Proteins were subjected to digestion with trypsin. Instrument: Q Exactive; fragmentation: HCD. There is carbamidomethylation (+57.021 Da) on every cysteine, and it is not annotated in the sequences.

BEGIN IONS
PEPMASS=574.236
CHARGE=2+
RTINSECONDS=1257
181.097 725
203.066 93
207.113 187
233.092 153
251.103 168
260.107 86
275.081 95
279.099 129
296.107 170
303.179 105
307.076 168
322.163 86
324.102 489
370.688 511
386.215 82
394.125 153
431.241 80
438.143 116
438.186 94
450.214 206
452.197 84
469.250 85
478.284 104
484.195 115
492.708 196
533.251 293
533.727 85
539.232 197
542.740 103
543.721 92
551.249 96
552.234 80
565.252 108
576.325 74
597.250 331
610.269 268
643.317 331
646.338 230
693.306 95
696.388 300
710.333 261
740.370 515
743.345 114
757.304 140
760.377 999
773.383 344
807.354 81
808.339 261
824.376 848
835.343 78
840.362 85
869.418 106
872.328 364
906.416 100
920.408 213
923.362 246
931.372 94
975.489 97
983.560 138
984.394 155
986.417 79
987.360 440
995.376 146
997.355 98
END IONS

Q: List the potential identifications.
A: YCNLM(+15.99)M(+15.99)QR
Confidence: 99%
Lower-ranked matches: -

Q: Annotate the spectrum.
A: {"y2": 303.18, "y3": 450.21, "y4": 597.25, "y5": 710.33, "y6": 824.38, "y7++": 492.71, "b2": 324.10, "b3": 438.14, "y3-CH4SO": 386.22, "y4-CH4SO": 533.25, "y5-CH4SO": 646.34, "y5-NH3": 693.31, "y6-CH4SO": 760.38, "y6-NH3": 807.35, "y7-CH4SO": 920.41, "y7-NH3++": 484.20, "a2": 296.11}